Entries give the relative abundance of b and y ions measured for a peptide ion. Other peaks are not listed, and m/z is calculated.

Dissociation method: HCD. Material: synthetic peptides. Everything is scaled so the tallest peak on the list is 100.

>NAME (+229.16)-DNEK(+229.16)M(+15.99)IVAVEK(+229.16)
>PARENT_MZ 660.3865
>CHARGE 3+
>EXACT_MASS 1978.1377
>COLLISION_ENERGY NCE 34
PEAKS
675.4238 100 = y_4+
376.2757 64 = y_1+
774.4922 56 = y_5+
505.3183 52 = y_2+
604.3867 48 = y_3+
603.3337 45 = b_6++
345.1971 44 = b_1+
652.8679 44 = b_7++
546.7916 37 = b_5++
473.2739 34 = b_4++
688.3864 29 = b_8++
588.2827 19 = b_3+
887.5764 15 = y_6+
737.9207 11 = b_9++
817.9812 10 = y_10++
696.4385 8 = y_8++
802.4419 7 = b_10++
1603.8766 4 = b_10+

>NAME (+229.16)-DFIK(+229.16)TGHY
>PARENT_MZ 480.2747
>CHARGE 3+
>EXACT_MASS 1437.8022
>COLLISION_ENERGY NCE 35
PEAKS
560.8420 100 = b_6++
481.8074 26 = b_4++
532.3312 20 = b_5++
319.1401 11 = y_2+
492.2656 10 = b_2+
629.3714 8 = b_7++
182.0812 7 = y_1+
345.1971 7 = b_1+
477.2092 3 = y_4+
605.3496 3 = b_3+
376.1616 2 = y_3+
547.8134 2 = y_7++
417.7372 1 = y_5++

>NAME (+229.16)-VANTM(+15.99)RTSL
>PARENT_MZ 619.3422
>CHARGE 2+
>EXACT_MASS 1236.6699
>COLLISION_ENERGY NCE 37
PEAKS
329.2386 100 = b_1+
615.3663 58 = b_4+
400.2757 56 = b_2+
1019.5505 54 = b_7+
514.3187 48 = b_3+
219.1339 40 = y_2+
476.2827 19 = y_4+
459.7551 16 = b_6++
909.4459 11 = y_8+
132.1019 10 = y_1+
320.1816 9 = y_3+
762.4017 9 = b_5+
553.7949 8 = b_8++
510.2789 5 = b_7++
623.3181 1 = y_5+

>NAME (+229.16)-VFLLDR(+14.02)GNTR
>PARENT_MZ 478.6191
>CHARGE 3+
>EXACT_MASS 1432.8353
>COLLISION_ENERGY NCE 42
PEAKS
476.3070 100 = b_2+
309.1775 69 = y_5++
329.2386 67 = b_1+
589.3911 49 = b_3+
175.1190 47 = y_1+
447.2310 43 = y_4+
366.6910 21 = y_6++
553.3093 13 = y_9++
817.5021 10 = b_5+
276.1666 8 = y_2+
579.8453 7 = b_8++
630.3691 7 = b_9++
390.2096 6 = y_3+
617.3478 5 = y_5+
423.2330 4 = y_7++
479.7751 3 = y_8++
522.8238 2 = b_7++

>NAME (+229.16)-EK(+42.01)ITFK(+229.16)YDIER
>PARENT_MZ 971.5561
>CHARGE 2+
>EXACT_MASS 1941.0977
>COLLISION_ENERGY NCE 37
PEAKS
417.2456 100 = y_3+
175.1190 77 = y_1+
529.3184 67 = b_2+
359.2128 46 = b_1+
763.4370 37 = b_8++
642.4024 22 = b_3+
884.5003 22 = b_10++
743.4501 16 = b_4+
1300.7098 16 = y_8+
532.2725 12 = y_4+
890.5185 11 = b_5+
304.1616 10 = y_2+
1413.7939 9 = y_9+
624.3918 7 = b_6++
1199.6622 6 = y_7+